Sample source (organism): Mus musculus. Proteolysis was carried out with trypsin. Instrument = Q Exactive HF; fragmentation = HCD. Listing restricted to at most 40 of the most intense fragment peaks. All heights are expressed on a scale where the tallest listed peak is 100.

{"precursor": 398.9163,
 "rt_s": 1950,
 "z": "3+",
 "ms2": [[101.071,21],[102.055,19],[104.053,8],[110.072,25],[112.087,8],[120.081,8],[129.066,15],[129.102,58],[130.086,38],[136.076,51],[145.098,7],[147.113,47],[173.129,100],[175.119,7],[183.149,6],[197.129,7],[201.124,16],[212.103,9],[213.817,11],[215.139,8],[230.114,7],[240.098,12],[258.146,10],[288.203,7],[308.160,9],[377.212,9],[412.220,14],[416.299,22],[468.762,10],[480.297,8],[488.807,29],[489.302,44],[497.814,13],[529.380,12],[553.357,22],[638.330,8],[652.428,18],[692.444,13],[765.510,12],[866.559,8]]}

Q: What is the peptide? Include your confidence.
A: TVQTIVHRLK
Confidence: 0.99

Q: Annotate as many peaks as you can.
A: y1 +K (147.11); y3 +RL (416.30); y4 +H (553.36); y5 +V (652.43); y6 +I (765.51); y7 +T (866.56); y8(2+) +Q (497.81); b2 +TV (201.12); y1-H2O (129.10); y1-NH3 (130.09); y8-H2O(2+) (488.81); y8-NH3(2+) (489.30); b4-H2O (412.22); a2 (173.13); internal TI-H2O (197.13); internal QT-H2O (212.10); internal TI (215.14); internal QT (230.11); Q immonium (101.07); H immonium (110.07); R-NH3 immonium (112.09)

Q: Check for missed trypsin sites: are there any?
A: 1 found, after R8.

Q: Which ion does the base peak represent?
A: mz=173.129; ion=a2; description=the first 2 residues (TV), charge 1+, minus CO

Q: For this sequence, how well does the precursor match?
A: That is an error of +2.2 ppm, since the calculated m/z is 398.9154.

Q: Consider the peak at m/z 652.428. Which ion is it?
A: The peak at m/z 652.428 is the ion y5, which here means the last 5 residues (VHRLK), charge 1+.